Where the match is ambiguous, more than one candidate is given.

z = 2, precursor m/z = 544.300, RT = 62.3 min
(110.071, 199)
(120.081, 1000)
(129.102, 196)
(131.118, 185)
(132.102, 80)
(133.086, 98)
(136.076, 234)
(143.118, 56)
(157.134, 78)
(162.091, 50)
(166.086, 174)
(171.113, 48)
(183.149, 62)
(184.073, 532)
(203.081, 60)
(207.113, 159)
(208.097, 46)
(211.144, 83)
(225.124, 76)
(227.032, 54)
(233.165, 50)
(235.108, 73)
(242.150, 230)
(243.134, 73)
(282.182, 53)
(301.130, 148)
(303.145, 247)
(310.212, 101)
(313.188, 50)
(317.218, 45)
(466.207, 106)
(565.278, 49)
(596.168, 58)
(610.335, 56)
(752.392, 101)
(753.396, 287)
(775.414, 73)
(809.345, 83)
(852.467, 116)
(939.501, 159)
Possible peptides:
- IQAPLVYHF - very high
Modifications: none; Explained intensity: 52%; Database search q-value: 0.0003; Taxon: Homo sapiens
Peak identities: imm H 110.071, imm F 120.081, imm Y 136.076, y1 166.086, int. PL-CO 183.149, int. PL 211.144, b2-NH3 225.124, b2 242.150, int. APL 282.182, int. YH 301.130, y2 303.145, int. PLV 310.212, b3 313.188, y3 466.207, y4 565.278, int. PLVYH 610.335, y6 775.414

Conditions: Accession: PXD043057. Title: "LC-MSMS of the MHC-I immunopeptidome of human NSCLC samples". Material from Homo sapiens was analysed. Sample details: material: lung tumor tissue; clinical group: non-small cell lung carcinoma; extract: MHC class I immunoprecipitation (W6/32), eluted peptides. Protease: none. The instrument was orbitrap.